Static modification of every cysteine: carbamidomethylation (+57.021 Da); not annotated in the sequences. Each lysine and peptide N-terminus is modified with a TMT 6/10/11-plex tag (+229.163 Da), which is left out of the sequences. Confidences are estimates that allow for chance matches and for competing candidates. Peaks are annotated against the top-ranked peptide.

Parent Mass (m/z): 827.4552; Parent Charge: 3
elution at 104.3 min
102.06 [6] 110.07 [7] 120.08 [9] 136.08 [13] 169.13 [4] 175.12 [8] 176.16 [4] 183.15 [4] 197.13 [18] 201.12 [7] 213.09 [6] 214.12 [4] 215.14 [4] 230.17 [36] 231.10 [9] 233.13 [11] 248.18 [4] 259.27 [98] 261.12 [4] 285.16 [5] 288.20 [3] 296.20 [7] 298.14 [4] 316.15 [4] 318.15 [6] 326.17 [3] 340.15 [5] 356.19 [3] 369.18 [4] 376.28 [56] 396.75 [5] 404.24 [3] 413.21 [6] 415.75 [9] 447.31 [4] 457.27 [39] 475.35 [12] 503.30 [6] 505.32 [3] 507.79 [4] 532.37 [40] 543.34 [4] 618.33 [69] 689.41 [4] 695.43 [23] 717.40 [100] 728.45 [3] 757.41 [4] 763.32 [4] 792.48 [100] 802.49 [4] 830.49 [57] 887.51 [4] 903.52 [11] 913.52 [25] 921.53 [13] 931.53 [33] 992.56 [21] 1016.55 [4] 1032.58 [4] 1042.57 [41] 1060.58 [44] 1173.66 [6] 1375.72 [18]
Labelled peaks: 376.28 y1 +K; 475.35 y2 +V; 532.37 y3 +G; 695.43 y4 +Y; 792.48 y5 +P; 396.75 y5²⁺; 921.53 y6 +E; 992.56 y7 +A; 404.24 b2 +SS; 503.30 b3 +V; 618.33 b4 +D; 717.40 b5 +V; 830.49 b6 +L; 931.53 b7 +T; 1060.58 b8 +E; 1173.66 b9 +L; 1375.72 b11 +SD; 903.52 y6-H2O; 913.52 b7-H2O; 1042.57 b8-H2O; 689.41 a5; 802.49 a6; 1032.58 a8; 197.13 internal LT-H2O; 201.12 internal LS; 213.09 internal TE-H2O; 215.14 internal LT; 231.10 internal TE; 233.13 internal PY-CO; 261.12 internal PY; 298.14 internal AEP; 316.15 internal LSD; 318.15 internal PYG; 457.27 internal LTEL; 102.06 imm. E; 136.08 imm. Y; 230.17 intact tag
ID: SSVDVLTELSDIAEPYGVK (confidence 0.99)
Modified residues: only the fixed ones
Precursor mass error: -1.0 ppm
Bond coverage: 16 of 18
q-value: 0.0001
From protein: Inosose isomerase (iolI, P42419)
Location: 120-138
Organism: Bacillus subtilis

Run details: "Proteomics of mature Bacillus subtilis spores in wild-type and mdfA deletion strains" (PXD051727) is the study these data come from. Sample species: Bacillus subtilis PY79. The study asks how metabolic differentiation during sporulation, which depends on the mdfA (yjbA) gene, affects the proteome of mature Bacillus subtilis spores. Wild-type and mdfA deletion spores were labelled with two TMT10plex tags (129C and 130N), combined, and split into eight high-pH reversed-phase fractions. The sample: strain: PY79; material: mature spores; extract: high pH reversed-phase peptide fraction; fraction: 3. Proteins were digested with trypsin. The measurements were made on Orbitrap Fusion.